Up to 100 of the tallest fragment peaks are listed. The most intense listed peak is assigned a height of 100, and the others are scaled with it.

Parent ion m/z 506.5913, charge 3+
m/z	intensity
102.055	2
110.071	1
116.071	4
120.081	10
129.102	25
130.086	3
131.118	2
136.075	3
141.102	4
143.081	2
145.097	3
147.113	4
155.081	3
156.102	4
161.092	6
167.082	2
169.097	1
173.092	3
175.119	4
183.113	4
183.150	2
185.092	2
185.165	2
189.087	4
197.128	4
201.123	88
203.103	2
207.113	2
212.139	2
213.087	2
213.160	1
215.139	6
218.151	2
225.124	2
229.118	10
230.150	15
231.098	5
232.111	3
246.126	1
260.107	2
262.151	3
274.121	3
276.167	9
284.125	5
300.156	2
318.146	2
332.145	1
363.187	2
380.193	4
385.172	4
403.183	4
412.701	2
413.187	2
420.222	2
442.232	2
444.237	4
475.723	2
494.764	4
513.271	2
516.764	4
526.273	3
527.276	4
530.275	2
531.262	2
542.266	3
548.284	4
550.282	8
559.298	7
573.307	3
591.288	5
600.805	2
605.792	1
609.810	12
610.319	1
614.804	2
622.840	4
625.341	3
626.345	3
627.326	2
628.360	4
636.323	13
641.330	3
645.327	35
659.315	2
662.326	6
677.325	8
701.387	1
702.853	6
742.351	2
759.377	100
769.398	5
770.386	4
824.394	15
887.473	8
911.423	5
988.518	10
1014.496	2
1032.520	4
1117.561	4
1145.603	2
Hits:
- DIATETKPAWETR 99%
Modified residues: none
Calculated monoisotopic mass: 1516.7522 Da
Precursor error: -0.1 ppm
Matched intensity: 44%
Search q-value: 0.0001
Species: Pisum sativum
Order taken from the database: D1-I2, W10-E11
Identified fragments:
y1: 175.12
y2: 276.17
y4: 591.29
y5: 662.33
y7: 887.47
y7^2+: 444.24
y8: 988.52
y8^2+: 494.76
y9: 1117.56
y10^2+: 609.81
y11^2+: 645.33
b2: 229.12
b3: 300.16
b7^2+: 380.19
y9-18^2+: 550.28
y10-18^2+: 600.81
y11-18^2+: 636.32
a2: 201.12
int PA-28: 141.10
int AT-28: 145.10
int AT-18: 155.08
int PA: 169.10
int AT: 173.09
int TE-28: 203.10
int TK-18: 212.14
int TE-18: 213.09
int TK: 230.15
int TE: 231.10
int TET: 332.15
int ATET: 403.18
imm(E): 102.06

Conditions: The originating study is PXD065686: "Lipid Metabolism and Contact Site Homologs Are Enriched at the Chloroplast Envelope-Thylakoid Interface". Sampled organism(s): Lathyrus oleraceus. Conditions of this sample: material: chloroplast membrane fraction; extract: sucrose gradient membrane fraction, in-gel tryptic digest. The digestion used trypsin. Note that the instrument was Orbitrap Eclipse.